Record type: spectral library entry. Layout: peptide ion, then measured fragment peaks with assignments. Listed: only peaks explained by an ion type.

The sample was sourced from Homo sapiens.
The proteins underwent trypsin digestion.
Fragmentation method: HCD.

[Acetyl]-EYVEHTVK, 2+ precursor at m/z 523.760
102.055	14	E immonium
110.071	22	H immonium
129.102	18	y1-H2O
130.086	20	y1-NH3
136.076	26	Y immonium
144.065	53	a1
147.113	34	y1
173.128	7	internal-TV-CO
201.124	5	internal-TV
235.144	5	internal-YV-CO
239.113	13	internal-HT
246.182	10	y2
263.137	3	internal-YV
267.109	6	internal-EH
307.129	72	a2
317.113	20	b2-H2O
335.124	31	b2
338.183	6	internal-HTV
347.228	18	y3
350.147	6	internal-EHT-H2O
356.700	3	y6(2+)
366.176	9	internal-VEH
368.155	7	internal-EHT
416.184	4	b3-H2O
434.197	4	b3
438.235	12	y7(2+)
466.277	8	y4-H2O
467.224	16	internal-VEHT
484.288	24	y4
514.756	35	precursor-H2O(2+)
595.324	10	y5-H2O
613.330	59	y5
682.286	4	b5-H2O
694.385	11	y6-H2O
700.298	6	b5
712.399	100	y6
783.339	9	b6-H2O
801.347	4	b6
875.463	27	y7
882.397	5	b7-H2O
Confidence in the match: very high, 99%